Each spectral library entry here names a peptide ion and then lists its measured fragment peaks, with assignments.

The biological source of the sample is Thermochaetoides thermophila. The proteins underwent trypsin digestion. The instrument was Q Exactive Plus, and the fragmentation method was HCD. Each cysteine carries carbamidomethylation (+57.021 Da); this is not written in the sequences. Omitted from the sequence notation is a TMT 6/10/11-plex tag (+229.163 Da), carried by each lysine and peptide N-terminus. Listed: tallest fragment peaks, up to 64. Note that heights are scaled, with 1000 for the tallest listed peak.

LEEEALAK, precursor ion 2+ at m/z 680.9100
[120.081,17]
[173.149,33]
[173.463,38]
[173.472,27]
[175.156,19]
[188.159,17]
[230.169,427] = whole tag
[248.180,35]
[315.258,48] = a1
[343.253,87] = b1
[349.242,120]
[376.235,20]
[376.275,267] = y1
[377.237,496]
[379.733,19]
[397.182,27]
[433.294,22]
[443.270,52]
[444.300,40] = a2
[447.311,86] = y2
[448.311,179]
[472.295,67] = b2
[475.303,26]
[476.306,527]
[489.358,55]
[492.804,22]
[510.266,32]
[560.395,50] = y3
[601.338,49] = b3
[603.401,66]
[631.433,68] = y4
[661.409,21]
[671.908,53]
[672.411,106]
[688.418,29]
[702.387,22] = a4
[728.410,31]
[729.412,34]
[730.382,55] = b4
[733.445,19]
[758.443,34]
[760.474,52] = y5
[762.419,39]
[788.483,72]
[801.418,82] = b5
[804.477,30]
[868.510,53]
[872.481,58]
[884.530,40]
[885.533,1000]
[889.516,63] = y6
[914.501,82] = b6
[984.602,126]
[985.548,55]
[1003.561,29]
[1018.555,81] = y7
[1131.663,102]
[1186.669,26]
[1187.700,20]
[1188.683,32]
[1202.691,53]
[1203.696,254]
[1204.700,291]
[1205.705,371]
Reliability: probable, 90%

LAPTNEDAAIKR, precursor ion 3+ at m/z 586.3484
[173.149,28]
[173.471,30]
[175.119,181] = y1
[230.170,335] = whole tag
[232.140,74]
[248.180,32]
[315.259,100] = a1
[343.253,241] = b1
[358.753,22] = y4++
[376.273,26]
[386.296,48] = a2
[393.768,29]
[394.270,1000] = y5++
[414.290,415] = b2
[451.784,149] = y6++
[472.343,28]
[483.767,211]
[515.349,132] = y2-NH3
[520.329,24]
[557.220,60] = internal PTNED
[564.680,23]
[571.674,74]
[573.328,28] = y8++
[580.346,76] = precursor-H2O+++
[580.678,137] = precursor-NH3+++
[594.380,31] = b4-H2O
[612.391,86] = b4
[623.849,39] = y9++
[628.258,29] = internal PTNEDA
[628.433,96] = y3-NH3
[630.402,26]
[632.418,32]
[633.418,39]
[663.864,48] = y10-NH3++
[672.377,550] = y10++
[699.386,30] = y11-NH3++
[699.470,73] = y4-NH3
[707.895,419] = y11++
[716.493,30] = y4
[726.434,102] = b5
[764.440,143]
[770.511,36] = y5-NH3
[777.965,24]
[787.535,80] = y5
[791.367,100]
[791.449,39]
[791.958,135] = b11++
[792.951,116]
[799.957,118]
[800.457,470]
[800.958,589]
[801.460,666]
[801.961,913]
[827.484,23] = a6
[855.477,82] = b6
[885.540,28] = y6-NH3
[902.561,49] = y6
[970.503,375] = b7
[1041.541,30] = b8
[1112.574,39] = b9
[1186.622,26]
[1189.627,35]
[1260.661,29]
[1343.749,39] = y10
Reliability: secure, 99%